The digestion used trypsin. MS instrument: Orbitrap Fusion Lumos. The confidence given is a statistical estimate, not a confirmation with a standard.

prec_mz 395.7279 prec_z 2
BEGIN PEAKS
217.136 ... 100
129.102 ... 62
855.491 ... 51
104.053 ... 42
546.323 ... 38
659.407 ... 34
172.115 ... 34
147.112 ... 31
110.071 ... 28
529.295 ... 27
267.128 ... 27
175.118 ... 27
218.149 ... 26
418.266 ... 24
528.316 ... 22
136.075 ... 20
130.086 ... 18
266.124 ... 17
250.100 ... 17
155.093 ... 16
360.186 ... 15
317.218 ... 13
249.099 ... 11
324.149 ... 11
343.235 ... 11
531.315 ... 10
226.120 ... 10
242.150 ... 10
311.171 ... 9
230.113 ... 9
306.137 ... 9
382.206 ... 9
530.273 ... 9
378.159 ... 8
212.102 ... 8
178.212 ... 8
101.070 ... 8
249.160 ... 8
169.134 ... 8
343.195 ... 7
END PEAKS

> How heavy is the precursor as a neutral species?
Subtract 1.00728 from the m/z and multiply the result by 2: 789.441 Da.

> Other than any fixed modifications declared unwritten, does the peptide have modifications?
No modifications to list.

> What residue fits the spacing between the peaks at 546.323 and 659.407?
Between the peaks lies a gap of 113.084, matching leucine or isoleucine (L/I), for which the residue mass is 113.084.

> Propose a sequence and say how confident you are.
MLQTVAK (prob. 99%)

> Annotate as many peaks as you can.
147.112: y1+ +K | 218.149: y2+ +A | 317.218: y3+ +V | 418.266: y4+ +T | 546.323: y5+ +Q | 659.407: y6+ +L | 129.102: y1-H2O+ | 130.086: y1-NH3+ | 528.316: y5-H2O+ | 529.295: y5-NH3+ | 217.136: a2+ | 212.102: int(QT-H2O) | 230.113: int(QT) | 242.150: int(LQ) | 343.195: int(LQT) | 101.070: imm Q | 104.053: imm M